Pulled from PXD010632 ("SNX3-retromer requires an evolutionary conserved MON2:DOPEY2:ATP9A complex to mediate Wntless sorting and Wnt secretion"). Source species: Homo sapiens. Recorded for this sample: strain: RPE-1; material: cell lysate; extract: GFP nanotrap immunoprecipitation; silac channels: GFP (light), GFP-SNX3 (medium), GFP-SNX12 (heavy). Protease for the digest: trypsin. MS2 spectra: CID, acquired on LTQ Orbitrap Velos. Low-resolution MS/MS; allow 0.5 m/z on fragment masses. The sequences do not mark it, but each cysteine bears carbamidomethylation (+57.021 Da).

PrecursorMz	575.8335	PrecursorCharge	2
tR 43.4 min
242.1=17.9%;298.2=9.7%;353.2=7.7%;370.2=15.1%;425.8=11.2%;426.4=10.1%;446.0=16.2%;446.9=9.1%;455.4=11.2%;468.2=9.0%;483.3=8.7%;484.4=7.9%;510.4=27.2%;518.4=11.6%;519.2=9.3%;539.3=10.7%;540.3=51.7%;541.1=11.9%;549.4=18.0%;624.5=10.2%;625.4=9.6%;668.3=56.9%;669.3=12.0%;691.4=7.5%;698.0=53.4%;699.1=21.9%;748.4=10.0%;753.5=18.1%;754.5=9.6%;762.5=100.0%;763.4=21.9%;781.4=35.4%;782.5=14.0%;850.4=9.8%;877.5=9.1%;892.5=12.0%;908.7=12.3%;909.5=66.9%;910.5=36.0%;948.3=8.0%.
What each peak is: 242.1 b2; 298.2 y2; 353.2 b3-NH3; 370.2 b3; 426.4 y3; 455.4 y7^2; 483.3 b4; 540.3 y4; 541.1 y4 M+1; 668.3 y5; 669.3 y5 M+1; 781.4 y6; 782.5 y6 M+1; 892.5 y7-NH3; 909.5 y7; 910.5 y7 M+1; 948.3 b8-H2O
Possible sequences:
- LQQLQNQIR(+10.01): 0.99
Mods: a heavy SILAC label on R9; Chemical formula: C42[13C]6H85N13[15N]4O15; Monoisotopic mass: 1149.6494 Da; Cleavages seen: 6 of 8; Taxon: Homo sapiens